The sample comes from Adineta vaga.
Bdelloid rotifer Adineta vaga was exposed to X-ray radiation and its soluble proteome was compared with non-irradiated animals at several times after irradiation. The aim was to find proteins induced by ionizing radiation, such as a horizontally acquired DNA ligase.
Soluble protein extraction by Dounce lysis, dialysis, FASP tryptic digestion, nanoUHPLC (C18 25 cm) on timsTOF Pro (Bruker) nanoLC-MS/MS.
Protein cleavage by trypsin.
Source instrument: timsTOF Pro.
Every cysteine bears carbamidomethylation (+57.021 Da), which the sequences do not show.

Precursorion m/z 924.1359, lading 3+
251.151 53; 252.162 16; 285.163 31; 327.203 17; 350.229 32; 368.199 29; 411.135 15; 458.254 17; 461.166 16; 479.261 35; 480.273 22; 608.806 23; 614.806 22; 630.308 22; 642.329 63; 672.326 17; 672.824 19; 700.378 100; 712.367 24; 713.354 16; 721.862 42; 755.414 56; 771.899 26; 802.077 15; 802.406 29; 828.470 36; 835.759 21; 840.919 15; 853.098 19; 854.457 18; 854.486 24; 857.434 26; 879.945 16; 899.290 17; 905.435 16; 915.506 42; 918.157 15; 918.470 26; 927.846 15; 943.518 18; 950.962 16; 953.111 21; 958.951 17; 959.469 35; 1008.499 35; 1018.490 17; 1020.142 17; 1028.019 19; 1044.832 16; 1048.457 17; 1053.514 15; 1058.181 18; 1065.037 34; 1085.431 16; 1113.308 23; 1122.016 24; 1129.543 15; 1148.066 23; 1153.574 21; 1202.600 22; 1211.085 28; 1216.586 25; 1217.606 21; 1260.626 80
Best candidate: none found